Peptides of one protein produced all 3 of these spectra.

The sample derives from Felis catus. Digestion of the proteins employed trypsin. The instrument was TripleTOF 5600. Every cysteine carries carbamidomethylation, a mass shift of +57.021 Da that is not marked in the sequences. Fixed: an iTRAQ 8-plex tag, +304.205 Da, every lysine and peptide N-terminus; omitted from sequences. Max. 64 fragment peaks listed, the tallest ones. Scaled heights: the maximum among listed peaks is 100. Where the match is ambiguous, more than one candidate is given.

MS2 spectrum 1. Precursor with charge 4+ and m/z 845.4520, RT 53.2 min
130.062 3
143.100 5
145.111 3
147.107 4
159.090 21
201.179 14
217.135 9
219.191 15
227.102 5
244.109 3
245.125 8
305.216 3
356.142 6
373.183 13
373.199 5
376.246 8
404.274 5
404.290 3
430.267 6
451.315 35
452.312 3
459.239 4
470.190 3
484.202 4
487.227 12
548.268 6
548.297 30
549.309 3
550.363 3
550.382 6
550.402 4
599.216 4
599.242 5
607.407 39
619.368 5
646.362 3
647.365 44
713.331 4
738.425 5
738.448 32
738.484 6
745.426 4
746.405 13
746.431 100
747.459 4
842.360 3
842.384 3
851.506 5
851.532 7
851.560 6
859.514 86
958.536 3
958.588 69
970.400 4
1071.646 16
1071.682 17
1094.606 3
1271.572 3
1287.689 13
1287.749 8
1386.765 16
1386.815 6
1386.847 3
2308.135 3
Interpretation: AGDVVLVIPFQNPEEQDEGWLMGVK (confident, 99%)
Assigned peaks: 451.32 [y1 +K]; 550.38 [y2 +V]; 607.41 [y3 +G]; 738.45 [y4 +M]; 851.53 [y5 +L]; 2308.14 [y17]; 376.25 [b1 +A]; 548.30 [b3 +GD]; 647.37 [b4 +V]; 746.43 [b5 +V]; 859.51 [b6 +L]; 958.59 [b7 +V]; 1071.68 [b8 +I]; 619.37 [a4]; 227.10 [internal PE]; 244.11 [internal GW]; 356.14 [internal PEE]; 373.18 [internal PFQ]; 470.19 [internal NPEE]; 484.20 [internal PEEQ]; 487.23 [internal PFQN]; 159.09 [Imm-W]

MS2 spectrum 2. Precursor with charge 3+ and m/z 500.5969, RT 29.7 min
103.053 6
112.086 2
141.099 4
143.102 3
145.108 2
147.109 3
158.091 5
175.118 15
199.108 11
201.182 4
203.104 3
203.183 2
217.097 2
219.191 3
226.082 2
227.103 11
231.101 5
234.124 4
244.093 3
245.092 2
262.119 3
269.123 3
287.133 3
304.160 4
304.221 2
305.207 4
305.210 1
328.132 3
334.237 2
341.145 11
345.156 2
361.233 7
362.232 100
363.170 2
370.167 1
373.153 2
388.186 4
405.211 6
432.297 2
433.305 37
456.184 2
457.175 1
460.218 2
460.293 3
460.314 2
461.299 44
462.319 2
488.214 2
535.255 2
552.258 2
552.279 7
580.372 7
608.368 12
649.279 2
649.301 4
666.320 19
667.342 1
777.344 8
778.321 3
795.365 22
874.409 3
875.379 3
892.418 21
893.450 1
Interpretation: GVFPENFTER (confident, 99%)
Assigned peaks: 175.12 [y1 +R]; 304.16 [y2 +E]; 405.21 [y3 +T]; 203.10 [y3^2]; 552.28 [y4 +F]; 666.32 [y5 +N]; 795.37 [y6 +E]; 892.42 [y7 +P]; 362.23 [b1 +G]; 461.30 [b2 +V]; 608.37 [b3 +F]; 158.09 [y1-NH3]; 287.13 [y2-NH3]; 388.19 [y3-NH3]; 535.26 [y4-NH3]; 649.30 [y5-NH3]; 777.34 [y6-H2O]; 778.32 [y6-NH3]; 874.41 [y7-H2O]; 875.38 [y7-NH3]; 334.24 [a1]; 433.31 [a2]; 580.37 [a3]; 199.11 [internal PE-CO]; 226.08 [internal EN-H2O]; 227.10 [internal PE]; 234.12 [internal NF-CO]; 244.09 [internal EN]; 262.12 [internal NF]; 341.15 [internal PEN]; 488.21 [internal FPEN]; 112.09 [Imm-R-NH3]; 305.21 [tag ion]

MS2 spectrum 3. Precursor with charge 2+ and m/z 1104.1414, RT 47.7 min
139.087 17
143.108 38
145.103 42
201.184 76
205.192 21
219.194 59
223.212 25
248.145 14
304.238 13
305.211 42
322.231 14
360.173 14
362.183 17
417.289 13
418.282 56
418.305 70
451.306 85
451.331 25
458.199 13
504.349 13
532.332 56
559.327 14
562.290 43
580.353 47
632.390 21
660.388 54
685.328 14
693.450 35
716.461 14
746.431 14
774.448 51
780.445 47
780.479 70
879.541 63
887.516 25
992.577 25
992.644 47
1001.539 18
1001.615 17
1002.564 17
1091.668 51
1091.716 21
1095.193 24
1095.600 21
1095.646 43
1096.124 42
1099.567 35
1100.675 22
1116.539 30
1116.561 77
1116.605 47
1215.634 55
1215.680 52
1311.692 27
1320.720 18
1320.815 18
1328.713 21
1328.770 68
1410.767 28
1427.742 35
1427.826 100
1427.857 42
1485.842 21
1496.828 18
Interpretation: LNQNLNDVLVSLEK (confident, 99%)
Assigned peaks: 580.35 [y2 +EK]; 693.45 [y3 +L]; 780.48 [y4 +S]; 879.54 [y5 +V]; 992.64 [y6 +L]; 1091.72 [y7 +V]; 418.31 [b1 +L]; 532.33 [b2 +N]; 660.39 [b3 +Q]; 774.45 [b4 +N]; 887.52 [b5 +L]; 1116.61 [b7 +ND]; 1215.68 [b8 +V]; 1328.77 [b9 +L]; 1427.83 [b10 +V]; 1099.57 [b7-NH3]; 1410.77 [b10-NH3]; 1496.83 [b11-H2O]; 504.35 [a2]; 1095.65 [precursor-NH3^2]

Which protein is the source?
Bridging integrator 1 (BIN1, A0ABI7YY02).

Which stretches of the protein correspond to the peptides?
LNQNLNDVLVSLEK (259-272), AGDVVLVIPFQNPEEQDEGWLMGVK (558-582), GVFPENFTER (597-606).

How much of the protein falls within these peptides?
They cover 49 of 608 residues (8%).